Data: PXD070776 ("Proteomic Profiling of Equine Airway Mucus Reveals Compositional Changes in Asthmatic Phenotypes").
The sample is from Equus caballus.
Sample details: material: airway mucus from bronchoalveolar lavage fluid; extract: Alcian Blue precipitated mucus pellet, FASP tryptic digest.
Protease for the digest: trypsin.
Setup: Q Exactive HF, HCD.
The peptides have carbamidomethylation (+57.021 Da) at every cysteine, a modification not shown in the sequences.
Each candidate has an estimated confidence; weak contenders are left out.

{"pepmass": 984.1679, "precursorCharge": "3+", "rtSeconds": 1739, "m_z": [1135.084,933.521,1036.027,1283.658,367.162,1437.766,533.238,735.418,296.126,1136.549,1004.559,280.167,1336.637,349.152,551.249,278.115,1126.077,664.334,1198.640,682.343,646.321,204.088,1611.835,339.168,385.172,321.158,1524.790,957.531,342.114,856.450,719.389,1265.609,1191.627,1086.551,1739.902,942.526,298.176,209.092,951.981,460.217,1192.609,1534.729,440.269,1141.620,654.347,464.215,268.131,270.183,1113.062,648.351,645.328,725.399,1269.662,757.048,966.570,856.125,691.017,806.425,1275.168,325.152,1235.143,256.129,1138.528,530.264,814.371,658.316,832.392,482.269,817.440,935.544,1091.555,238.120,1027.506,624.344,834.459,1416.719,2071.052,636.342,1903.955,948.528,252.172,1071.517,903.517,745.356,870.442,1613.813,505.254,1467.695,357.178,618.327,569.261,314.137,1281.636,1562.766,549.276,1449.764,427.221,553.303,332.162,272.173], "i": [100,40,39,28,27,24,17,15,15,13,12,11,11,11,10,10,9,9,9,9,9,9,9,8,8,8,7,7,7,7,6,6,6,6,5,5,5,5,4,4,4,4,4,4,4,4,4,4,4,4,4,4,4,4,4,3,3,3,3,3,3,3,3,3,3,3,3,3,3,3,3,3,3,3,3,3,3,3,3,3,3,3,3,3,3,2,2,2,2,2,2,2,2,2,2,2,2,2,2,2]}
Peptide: EPSAPSIPTPAYQSSPAAGHAPTPPTPAPR
Probability: 99%
Molecular formula: C131H200N36O42; Bond coverage: 20 of 29; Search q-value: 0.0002; Protein: Programmed cell death 6-interacting protein (PDCD6IP, A0A3Q2HWB5); Location: 716-745; Organism: Equus caballus; Observed mass: 2949.482 Da; Order taken from the database: E1-S3, P10-A11, P16-A17, P22-T23, P24-T26, P27-A28, P29-R30
Fragment ions: 1135.084 [y23^2], 933.521 [y9], 1036.027 [y21^2], 1283.658 [y26^2], 367.162 [b4-18], 1437.766 [y15], 735.418 [y7], 296.126 [b3-18], 1004.559 [y10], 280.167 [internal PSI-18], 551.249 [b6-18], 1126.077 [y23-18^2], 664.334 [b7-18], 1198.640 [y12], 682.343 [b7], 1611.835 [y17], 385.172 [b4], 1524.790 [y16], 719.389 [y15^2], 1191.627 [y24^2], 1086.551 [y22^2], 1739.902 [y18], 298.176 [internal PSI], 209.092 [b2-18], 951.981 [y19^2], 440.269 [y4], 1141.620 [y11], 654.347 [a7], 464.215 [b5-18], 1269.662 [y13], 806.425 [y17^2], 1235.143 [y25^2], 256.129 [internal PSA], 530.264 [internal PTPAY], 238.120 [internal PSA-18], 1027.506 [y21-17^2], 2071.052 [y21], 870.442 [y18^2], 505.254 [internal PAAGHA], 357.178 [a4], 569.261 [b6], 314.137 [b3], 553.303 [internal PSAPSI], 332.162 [internal PAY], 272.173 [y2]